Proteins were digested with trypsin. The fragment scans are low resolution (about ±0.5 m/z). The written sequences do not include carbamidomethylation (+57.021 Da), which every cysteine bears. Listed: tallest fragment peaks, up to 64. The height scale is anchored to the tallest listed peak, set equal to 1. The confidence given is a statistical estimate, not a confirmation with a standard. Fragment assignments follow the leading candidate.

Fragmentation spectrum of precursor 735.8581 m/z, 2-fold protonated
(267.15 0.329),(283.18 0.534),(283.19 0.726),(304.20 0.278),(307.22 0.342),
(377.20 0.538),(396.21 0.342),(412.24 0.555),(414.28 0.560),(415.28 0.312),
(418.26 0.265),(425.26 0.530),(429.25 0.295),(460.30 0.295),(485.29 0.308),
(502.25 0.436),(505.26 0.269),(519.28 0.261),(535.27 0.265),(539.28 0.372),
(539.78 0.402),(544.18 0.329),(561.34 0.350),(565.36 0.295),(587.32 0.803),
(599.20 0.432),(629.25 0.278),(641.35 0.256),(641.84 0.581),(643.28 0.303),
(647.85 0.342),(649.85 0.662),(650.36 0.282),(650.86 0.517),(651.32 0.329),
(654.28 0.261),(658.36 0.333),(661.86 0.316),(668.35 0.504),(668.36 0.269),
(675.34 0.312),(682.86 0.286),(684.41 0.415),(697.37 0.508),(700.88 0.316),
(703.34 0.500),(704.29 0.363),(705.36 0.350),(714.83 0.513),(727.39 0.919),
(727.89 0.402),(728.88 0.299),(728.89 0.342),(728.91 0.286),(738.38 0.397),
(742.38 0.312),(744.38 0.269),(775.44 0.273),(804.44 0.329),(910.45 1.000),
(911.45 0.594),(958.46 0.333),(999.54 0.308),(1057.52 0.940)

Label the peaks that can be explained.
b3-H2O 283.19, b4-H2O 396.21, y3 412.24, b4 414.28, b5 561.34, y10^2 649.85, y5-H2O 650.36, y5 668.35, b6 675.34, a7 775.44, y7 910.45, y7 iso1 911.45, y8 1057.52

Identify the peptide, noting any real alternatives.
- ATQLFNQQQQHQ: 99%

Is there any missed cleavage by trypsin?
Missed cleavages: none.

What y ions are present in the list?
y3, y5, y7, y8 and y10.